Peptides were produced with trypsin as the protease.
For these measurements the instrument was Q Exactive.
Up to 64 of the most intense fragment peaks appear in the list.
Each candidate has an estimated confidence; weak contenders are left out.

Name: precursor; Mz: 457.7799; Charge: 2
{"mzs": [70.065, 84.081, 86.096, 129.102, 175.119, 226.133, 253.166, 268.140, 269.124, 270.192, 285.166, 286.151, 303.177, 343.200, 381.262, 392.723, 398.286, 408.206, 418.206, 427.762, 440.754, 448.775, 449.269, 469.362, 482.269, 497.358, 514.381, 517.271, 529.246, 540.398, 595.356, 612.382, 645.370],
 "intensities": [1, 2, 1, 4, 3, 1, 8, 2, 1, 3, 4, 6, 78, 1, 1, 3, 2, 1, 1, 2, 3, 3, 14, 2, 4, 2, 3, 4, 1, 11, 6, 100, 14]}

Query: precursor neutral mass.
Subtract 1.00728 from the m/z and multiply the result by 2: 913.545 Da.

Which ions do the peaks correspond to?
mz,ion
175.119,y1 +R
303.177,y2 +Q
418.206,y3 +D
517.271,y4 +V
645.370,y5 +K
270.192,b2 +IR
398.286,b3 +K
497.358,b4 +V
612.382,b5 +D
285.166,y2-H2O
286.151,y2-NH3
392.723,y6-NH3++
253.166,b2-NH3
381.262,b3-NH3
595.356,b5-NH3
469.362,a4
448.775,precursor-H2O++
449.269,precursor-NH3++
343.200,KVD internal
84.081,immonium K-NH3
86.096,immonium L/I

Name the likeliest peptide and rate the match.
IRKVDQR
Estimated probability: 0.99

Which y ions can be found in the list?
y1, y2, y3, y4 and y5.